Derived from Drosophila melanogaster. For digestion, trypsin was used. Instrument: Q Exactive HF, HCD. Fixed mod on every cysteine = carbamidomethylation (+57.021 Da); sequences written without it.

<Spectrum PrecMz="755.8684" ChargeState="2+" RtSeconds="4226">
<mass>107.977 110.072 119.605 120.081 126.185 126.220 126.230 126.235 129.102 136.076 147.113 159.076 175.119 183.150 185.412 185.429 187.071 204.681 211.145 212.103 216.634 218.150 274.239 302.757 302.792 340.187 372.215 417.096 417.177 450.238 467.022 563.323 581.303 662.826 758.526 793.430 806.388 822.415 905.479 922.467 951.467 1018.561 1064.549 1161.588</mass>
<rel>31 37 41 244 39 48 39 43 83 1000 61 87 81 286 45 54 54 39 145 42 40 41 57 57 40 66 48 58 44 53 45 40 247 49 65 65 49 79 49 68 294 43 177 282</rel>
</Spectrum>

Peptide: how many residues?
It contains 13 residues.

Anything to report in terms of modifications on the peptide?
No.

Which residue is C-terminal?
It is lysine (K).

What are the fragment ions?
m/z 129.102: y1-H2O
m/z 136.076: imm(Y)
m/z 147.113: y1
m/z 159.076: a2
m/z 183.150: internal PL-CO
m/z 187.071: b2
m/z 211.145: internal PL
m/z 218.150: y2
m/z 340.187: internal PLE
m/z 450.238: y4
m/z 563.323: y5
m/z 581.303: y10^2+
m/z 822.415: y7
m/z 951.467: y8
m/z 1064.549: y9
m/z 1161.588: y10

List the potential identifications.
GEYPLECVLTMAK
Estimated confidence: 0.99

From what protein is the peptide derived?
Pyruvate kinase (Pyk, O62619), residues 371 to 383.

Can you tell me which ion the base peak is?
The ion at m/z 136.076 is imm(Y), corresponding to the immonium ion of tyrosine.

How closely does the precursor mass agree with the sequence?
Since the calculated m/z is 755.8676, the error works out to +1.0 ppm.

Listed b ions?
b2.